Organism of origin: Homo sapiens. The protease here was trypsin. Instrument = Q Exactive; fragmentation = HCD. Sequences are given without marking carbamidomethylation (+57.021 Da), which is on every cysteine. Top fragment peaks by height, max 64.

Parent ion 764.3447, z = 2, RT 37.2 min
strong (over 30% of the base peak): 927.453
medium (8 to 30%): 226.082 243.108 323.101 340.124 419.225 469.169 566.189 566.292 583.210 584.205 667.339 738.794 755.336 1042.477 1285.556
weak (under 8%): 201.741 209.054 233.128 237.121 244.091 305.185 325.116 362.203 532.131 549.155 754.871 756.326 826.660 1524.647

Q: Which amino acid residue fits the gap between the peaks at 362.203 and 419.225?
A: The spacing comes out at 57.022. That corresponds to glycine (G), residue mass 57.021.

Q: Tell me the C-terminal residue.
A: K (lysine).

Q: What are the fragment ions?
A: 305.185 = y3 +GTK, 362.203 = y4 +G, 419.225 = y5 +G, 566.292 = y6 +F, 667.339 = y7 +T, 927.453 = y9 +PY, 1042.477 = y10 +D, 1285.556 = y12 +NE, 243.108 = b2 +QN, 226.082 = b2-NH3, 340.124 = b3-NH3, 469.169 = b4-NH3, 583.210 = b5-H2O, 755.336 = precursor-H2O²⁺, 244.091 = int NE

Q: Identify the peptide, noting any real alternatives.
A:
- QNNEDPYTFGGGTK | very strong, 99%

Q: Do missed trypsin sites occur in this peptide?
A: None present.

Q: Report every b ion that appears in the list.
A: b2.

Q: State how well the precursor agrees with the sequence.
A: +7.3 ppm, based on a calculated m/z of 764.3392.